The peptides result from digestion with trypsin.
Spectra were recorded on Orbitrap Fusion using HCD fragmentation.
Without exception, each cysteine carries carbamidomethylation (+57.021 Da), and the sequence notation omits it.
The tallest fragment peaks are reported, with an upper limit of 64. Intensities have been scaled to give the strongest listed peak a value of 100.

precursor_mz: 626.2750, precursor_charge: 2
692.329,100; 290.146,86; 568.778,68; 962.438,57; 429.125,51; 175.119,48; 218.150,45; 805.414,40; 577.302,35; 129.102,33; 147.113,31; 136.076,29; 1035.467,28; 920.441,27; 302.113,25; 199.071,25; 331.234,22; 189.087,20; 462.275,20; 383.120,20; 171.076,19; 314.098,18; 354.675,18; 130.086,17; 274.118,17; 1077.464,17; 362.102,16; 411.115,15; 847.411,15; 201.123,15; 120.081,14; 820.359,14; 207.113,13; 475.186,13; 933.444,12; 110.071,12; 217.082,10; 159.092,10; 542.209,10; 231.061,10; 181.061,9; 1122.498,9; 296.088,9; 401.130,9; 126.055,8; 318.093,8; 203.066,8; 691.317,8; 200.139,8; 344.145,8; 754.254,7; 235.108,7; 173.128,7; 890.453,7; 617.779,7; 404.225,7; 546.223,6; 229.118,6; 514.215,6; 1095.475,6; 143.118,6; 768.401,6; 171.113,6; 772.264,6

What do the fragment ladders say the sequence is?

Precursor (2+) at m/z 626.2750: neutral mass 1250.535 Da.

y ions, from the C-terminus, starting at water plus a proton (19.018):
y1 147.113: +128.095 = K
y2 218.150: +71.037 = A
y3 331.234: +113.084 = L/I
y4 462.275: +131.041 = M
y5 577.302: +115.027 = D
y6 692.329: +115.027 = D
y7 805.414: +113.085 = L/I
y8 920.441: +115.027 = D
y9 1035.467: +115.026 = D
y10 1122.498: +87.031 = S
Spacing between the final y ion and MH+: 129.04 = E

Peptide matched to the spectrum: ESDDLDDMLAK, computed mass 1250.534 Da. The masses do not tell L from I, so that choice is not read from the ladders.

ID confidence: secure, 99%
Peak assignments: y1-H2O (129.102), y1-NH3 (130.086), y1 (147.113), a2 (189.087), b2-H2O (199.071), y2-H2O (200.139), y2-NH3 (201.123), SD internal (203.066), b2 (217.082), y2 (218.150), DL internal (229.118), DD internal (231.061), b3-H2O (314.098), SDD internal (318.093), y3 (331.234), DDL internal (344.145), DDM internal (362.102), b4-H2O (429.125), y4 (462.275), LDDM internal (475.186), b5-H2O (542.209), y5 (577.302), y6 (692.329), b7-H2O (772.264), y7 (805.414), y8 (920.441), y9 (1035.467), y10 (1122.498)